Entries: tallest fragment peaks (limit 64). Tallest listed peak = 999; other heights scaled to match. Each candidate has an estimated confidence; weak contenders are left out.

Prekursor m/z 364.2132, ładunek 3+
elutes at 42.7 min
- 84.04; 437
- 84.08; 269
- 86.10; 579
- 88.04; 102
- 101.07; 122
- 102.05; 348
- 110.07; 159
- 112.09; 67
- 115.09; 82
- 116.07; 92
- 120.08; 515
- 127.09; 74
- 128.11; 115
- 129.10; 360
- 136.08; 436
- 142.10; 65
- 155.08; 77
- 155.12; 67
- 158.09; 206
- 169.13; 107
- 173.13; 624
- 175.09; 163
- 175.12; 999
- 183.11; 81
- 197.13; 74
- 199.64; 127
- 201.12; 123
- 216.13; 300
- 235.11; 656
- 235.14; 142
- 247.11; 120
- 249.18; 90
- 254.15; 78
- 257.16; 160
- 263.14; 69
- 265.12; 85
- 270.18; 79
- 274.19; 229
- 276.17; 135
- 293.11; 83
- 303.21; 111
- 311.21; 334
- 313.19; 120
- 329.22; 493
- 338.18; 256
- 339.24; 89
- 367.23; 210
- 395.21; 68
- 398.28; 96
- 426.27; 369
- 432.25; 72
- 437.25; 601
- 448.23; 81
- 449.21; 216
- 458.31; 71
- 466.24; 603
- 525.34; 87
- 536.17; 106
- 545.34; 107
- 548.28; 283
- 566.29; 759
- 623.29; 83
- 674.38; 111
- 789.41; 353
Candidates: {"SKIPVEYVR": "secure, 99%"}
PTMs: none | Precursor error: -0.4 ppm | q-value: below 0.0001 | Neutral mass: 1089.618 Da | Residues the ladder does not order: S1-K2
Peak identities:
y1+	175.12
y4+	566.29
y3+	437.25
Imm-L/I	86.10
b3+	329.22
Imm-E-H2O	84.04
Imm-Y	136.08
b4+	426.27
Imm-E	102.05
b3-H2O+	311.21
b2+	216.13
y4-H2O+	548.28
Imm-K-NH3	84.08
y2+	274.19
y1-NH3+	158.09
y2-NH3+	257.16
int YV-CO	235.14
int PV-CO	169.13
a4+	398.28
int KIP	339.24
b5+	525.34
int EY-CO	265.12
int EY	293.11
int PV	197.13
int YV	263.14
Imm-R-NH3	112.09

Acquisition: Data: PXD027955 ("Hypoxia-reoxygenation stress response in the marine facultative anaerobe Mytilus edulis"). The origin of the sample is Mytilus edulis. Sample conditions: material: digestive gland mitochondria; extract: phosphoprotein enrichment; treatment: normoxic control. Proteolysis: trypsin. Data were collected on Q Exactive.